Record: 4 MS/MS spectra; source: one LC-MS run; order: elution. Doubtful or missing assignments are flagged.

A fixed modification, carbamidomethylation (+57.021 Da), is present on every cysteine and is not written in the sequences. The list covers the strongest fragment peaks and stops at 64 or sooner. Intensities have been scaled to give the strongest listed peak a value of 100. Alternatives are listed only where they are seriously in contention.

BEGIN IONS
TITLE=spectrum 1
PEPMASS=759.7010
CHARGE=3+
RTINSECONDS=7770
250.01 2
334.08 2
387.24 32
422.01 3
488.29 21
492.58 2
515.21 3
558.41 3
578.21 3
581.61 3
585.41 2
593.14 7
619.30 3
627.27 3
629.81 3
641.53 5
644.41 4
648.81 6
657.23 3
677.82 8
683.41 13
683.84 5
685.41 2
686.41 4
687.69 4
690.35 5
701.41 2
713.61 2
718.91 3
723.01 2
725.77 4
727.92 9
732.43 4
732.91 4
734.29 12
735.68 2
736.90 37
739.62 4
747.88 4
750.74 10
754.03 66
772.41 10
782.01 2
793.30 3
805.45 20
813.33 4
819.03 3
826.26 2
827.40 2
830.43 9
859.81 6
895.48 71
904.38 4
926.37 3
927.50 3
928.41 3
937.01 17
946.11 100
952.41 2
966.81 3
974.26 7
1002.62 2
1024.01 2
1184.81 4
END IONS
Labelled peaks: y3 (387.24), y4 (488.29), y5 (619.30), y6 (734.29), y7 (805.45), y8 (904.38), b15++ (736.90), b16++ (772.41), b17++ (830.43), b18++ (895.48), b19++ (946.11), y20-H2O+++ (683.41), b15-H2O++ (727.92), b19-H2O++ (937.01), p-H2O+++ (754.03)
Best hit: NPHPQSLVVGGVTSVADMTPDR [0.90]
Formula: C96H157N29O33S
Calculated monoisotopic mass: 2276.1219 Da
Backbone bonds with an ion: 6 of 21
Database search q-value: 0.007
Protein: Hydrogenase 2 large subunit (hynA-1, A0A5K7Z7M9)
Order not fixed by the main ion series: N1-S14, P20-R22

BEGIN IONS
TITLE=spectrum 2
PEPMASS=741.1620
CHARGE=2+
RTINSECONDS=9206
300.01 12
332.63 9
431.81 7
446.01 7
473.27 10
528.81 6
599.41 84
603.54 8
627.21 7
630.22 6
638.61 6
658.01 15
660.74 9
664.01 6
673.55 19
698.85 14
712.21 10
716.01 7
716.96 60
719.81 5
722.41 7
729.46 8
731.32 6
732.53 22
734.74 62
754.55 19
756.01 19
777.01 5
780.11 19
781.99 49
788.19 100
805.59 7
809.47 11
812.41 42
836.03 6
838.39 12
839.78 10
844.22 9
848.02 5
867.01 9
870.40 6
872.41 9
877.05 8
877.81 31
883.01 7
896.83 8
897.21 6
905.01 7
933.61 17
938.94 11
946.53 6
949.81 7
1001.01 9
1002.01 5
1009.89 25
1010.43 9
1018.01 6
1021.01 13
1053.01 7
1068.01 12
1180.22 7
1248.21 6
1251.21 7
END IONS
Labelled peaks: no ion series assigned
Best hit: not identified

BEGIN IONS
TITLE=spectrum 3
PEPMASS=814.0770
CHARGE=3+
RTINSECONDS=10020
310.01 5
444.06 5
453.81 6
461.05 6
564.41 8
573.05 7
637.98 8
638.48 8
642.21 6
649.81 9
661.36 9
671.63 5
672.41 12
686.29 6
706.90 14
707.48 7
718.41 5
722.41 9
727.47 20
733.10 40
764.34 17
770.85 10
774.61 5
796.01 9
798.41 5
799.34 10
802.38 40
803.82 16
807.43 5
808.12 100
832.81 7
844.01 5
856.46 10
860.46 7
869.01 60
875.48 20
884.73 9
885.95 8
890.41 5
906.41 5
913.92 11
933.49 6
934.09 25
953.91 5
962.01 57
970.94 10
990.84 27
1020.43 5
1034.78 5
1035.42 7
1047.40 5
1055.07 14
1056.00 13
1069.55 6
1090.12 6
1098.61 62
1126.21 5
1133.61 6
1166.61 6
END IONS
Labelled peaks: y10++ (564.41), y11++ (637.98), y15++ (869.01), y16++ (933.49), y17++ (962.01), y18++ (990.84), y19++ (1055.07), y20++ (1098.61), y20+++ (733.10), b4 (461.05), b11 (1166.61), b19++ (1020.43), b21++ (1133.61), b14++ or y13++ (764.34), y7 or b8-H2O (799.34), p-H2O+++ (808.12)
Best hit: MLSEGGELPDHFGRDEVVAILR [0.99]
Formula: C106H170N30O34S
Calculated monoisotopic mass: 2439.2216 Da
Backbone bonds with an ion: 10 of 21
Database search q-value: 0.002
Protein: sulfate adenylyltransferase (sat, A0A5K7Z5Z7)
Order not fixed by the main ion series: M1-L2, L8-H11, G13-A19

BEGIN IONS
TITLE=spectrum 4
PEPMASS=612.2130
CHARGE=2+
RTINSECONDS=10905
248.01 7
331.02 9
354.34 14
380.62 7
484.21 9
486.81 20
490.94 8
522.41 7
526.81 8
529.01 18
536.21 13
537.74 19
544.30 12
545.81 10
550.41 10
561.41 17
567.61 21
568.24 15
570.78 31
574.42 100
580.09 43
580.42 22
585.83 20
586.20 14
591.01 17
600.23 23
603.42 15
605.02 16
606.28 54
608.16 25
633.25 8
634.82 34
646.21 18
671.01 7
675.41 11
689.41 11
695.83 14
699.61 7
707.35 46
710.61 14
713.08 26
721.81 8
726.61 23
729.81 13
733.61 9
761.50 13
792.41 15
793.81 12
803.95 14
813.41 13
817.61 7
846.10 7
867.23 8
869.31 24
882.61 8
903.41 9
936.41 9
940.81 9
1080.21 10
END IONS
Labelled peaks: no ion series assigned
Best hit: no peptide assigned

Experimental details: Sample origin: Desulfosarcina variabilis str. Montpellier. Desulfosarcina variabilis 3be13, a sulfate-reducing bacterium, was grown on different organic substrates and analysed by shotgun proteomics. The design compares protein abundance across substrate adaptation conditions with biological replicates. Cell pellets lysed in urea/thiourea, reduced, alkylated, trypsin digested in solution; nanoLC 240-min gradient, captive spray, amaZon speed ETD ion trap, positive mode, top 20 MS/MS. Conditions of this sample: strain: 3be13; material: cell pellet. The sample was digested using trypsin. Acquisition instrument: Bruker Daltonics amaZon series. Fragment m/z values are accurate only to about 0.5.